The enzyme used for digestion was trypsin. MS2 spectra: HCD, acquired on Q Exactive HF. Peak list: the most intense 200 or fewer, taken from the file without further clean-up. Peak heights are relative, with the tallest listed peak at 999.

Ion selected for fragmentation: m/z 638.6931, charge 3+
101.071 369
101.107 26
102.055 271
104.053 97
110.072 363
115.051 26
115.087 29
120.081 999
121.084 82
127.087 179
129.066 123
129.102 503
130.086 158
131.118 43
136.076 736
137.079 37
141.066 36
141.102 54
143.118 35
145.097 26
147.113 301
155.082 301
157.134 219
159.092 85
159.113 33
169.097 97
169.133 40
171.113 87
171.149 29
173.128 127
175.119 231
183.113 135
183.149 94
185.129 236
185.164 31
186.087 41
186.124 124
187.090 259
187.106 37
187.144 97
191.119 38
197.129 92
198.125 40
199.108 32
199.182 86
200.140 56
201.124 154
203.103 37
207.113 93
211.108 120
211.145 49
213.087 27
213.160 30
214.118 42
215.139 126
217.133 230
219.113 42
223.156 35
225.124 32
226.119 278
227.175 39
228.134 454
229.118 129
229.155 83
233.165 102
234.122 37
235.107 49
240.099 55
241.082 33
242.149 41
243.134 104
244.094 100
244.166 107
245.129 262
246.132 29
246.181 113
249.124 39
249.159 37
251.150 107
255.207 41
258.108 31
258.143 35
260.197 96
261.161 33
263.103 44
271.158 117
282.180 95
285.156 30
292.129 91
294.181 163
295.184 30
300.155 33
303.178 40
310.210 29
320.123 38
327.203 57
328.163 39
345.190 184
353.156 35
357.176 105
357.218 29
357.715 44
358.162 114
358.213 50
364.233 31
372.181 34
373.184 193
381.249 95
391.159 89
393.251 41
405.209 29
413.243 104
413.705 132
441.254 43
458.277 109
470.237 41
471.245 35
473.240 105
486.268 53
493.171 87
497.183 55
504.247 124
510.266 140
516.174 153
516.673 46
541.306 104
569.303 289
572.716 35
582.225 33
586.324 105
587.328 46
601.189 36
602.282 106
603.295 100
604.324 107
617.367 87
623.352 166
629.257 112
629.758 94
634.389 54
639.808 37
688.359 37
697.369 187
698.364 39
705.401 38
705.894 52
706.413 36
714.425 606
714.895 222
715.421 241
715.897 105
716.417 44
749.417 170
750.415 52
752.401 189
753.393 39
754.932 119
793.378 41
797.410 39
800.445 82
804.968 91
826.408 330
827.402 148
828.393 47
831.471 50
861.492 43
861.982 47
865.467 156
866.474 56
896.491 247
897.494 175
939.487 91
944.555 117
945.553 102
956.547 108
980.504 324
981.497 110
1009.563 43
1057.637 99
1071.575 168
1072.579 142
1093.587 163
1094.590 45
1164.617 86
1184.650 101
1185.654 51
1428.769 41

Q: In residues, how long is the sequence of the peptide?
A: It has 17 residues.

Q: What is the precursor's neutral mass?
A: Subtract 1.00728 from the m/z and multiply the result by 3: 1913.057 Da.

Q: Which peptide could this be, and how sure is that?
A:
1) GPAFIPFIDELPSLNRK - 90%

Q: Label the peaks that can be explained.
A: 147.113 -> y(1); 617.367 -> y(5); 714.425 -> y(6); 357.715 -> y(6) 2+; 956.547 -> y(8); 1071.575 -> y(9); 1184.650 -> y(10); 1428.769 -> y(12); 714.895 -> y(12) 2+; 587.328 -> y(15) 3+; 155.082 -> b(2); 226.119 -> b(3); 373.184 -> b(4); 486.268 -> b(5); 129.102 -> y(1)-H2O; 130.086 -> y(1)-NH3; 705.894 -> y(12)-H2O 2+; 127.087 -> a(2); 198.125 -> a(3); 345.190 -> a(4); 458.277 -> a(5); 358.162 -> int IDE; 358.213 -> int FIP; 471.245 -> int IDEL; 473.240 -> int PFID; 602.282 -> int PFIDE; 101.107 -> immonium K; 102.055 -> immonium E; 120.081 -> immonium F; 121.084 -> immonium F 13C; 1072.579 -> y(9) 13C; 1185.654 -> y(10) 13C